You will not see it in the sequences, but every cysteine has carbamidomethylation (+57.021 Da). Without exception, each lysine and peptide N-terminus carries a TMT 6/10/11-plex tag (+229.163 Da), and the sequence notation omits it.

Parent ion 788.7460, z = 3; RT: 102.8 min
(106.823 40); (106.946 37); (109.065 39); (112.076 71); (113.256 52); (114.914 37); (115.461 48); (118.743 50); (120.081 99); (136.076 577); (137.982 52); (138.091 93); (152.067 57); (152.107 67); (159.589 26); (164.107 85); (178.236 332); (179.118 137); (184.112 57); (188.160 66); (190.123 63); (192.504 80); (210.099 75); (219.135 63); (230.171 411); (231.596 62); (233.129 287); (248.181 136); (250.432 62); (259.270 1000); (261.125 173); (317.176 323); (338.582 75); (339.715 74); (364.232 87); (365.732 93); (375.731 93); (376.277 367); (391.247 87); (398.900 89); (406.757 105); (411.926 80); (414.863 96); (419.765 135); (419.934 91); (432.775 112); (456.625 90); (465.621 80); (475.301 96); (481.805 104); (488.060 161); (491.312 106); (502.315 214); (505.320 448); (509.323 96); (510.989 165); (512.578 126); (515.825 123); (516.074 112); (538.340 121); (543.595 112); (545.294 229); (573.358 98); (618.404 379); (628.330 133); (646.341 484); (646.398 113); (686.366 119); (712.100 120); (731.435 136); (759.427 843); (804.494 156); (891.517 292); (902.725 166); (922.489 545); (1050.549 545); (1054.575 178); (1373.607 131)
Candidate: WETIYQPYYSWLEK - high
Modifications: only the fixed ones
Elemental formula: C110[13C]8H164N20[15N]2O29
Monoisotopic mass: 2363.2244 Da
Precursor mass error: -3.5 ppm
Explained intensity: 42%
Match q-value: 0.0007
Protein match: Uncharacterized HTH-type transcriptional regulator YvdT (yvdT, O07001)
Residues: 118-131
Protein's organism: Bacillus subtilis
Measured neutral mass: 2363.216 Da
Order taken from the database: W1-E2, P7-Y8, S10-W11
Ions assigned:
  136.076 imm Y
  230.171 intact tag
  376.277 y(1)
  505.320 y(2)
  545.294 b(2)
  618.404 y(3)
  628.330 b(3)-H2O
  646.341 b(3)
  731.435 a(4)
  759.427 b(4)
  891.517 y(5)
  922.489 b(5)
  1050.549 b(6)
  1054.575 y(6)

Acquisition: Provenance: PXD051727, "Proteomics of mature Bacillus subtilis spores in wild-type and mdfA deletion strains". Sample species: Bacillus subtilis PY79. Conditions of this sample: strain: PY79; material: mature spores; extract: high pH reversed-phase peptide fraction; fraction: 7. The proteins had been digested by trypsin. The data come from Orbitrap Fusion.